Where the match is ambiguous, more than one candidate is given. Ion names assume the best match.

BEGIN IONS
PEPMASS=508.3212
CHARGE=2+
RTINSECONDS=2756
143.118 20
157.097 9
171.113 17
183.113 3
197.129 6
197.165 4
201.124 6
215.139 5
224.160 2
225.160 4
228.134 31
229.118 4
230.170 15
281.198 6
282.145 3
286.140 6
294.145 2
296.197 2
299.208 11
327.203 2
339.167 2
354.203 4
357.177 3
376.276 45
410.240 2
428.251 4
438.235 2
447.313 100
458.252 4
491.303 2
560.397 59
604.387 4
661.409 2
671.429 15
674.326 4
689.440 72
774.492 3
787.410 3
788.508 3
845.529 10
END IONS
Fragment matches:
ion	m/z
a2	143.118
internal GV	157.097
b2	171.113
internal VE-CO	201.124
b3	228.134
internal VE	229.118
whole tag	230.170
internal GVE	286.140
a4	299.208
b4	327.203
y1	376.276
b5-H2O	438.235
y2	447.313
y3	560.397
y4-H2O	671.429
y4	689.440
y5	788.508
y6	845.529
Leading candidate: GLGVEIAK[TMT6plex]
Certainty: secure, 99%
Competing matches: none close
Elemental formula: C43[13C]4H83N10[15N]O13
Theoretical neutral mass: 1014.6276 Da
Residues whose order the peaks leave open: G1-L2

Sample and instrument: The material is from Mus musculus. The sample: run type: fraction series; material: liver; genotype: Hlcs floxed; time: 24 h fasted; tmt mix: eGFP-injected control and iCre-injected Hlcs liver knockout; fraction: 16. Digest: trypsin. These are HCD spectra acquired on Orbitrap Fusion Lumos.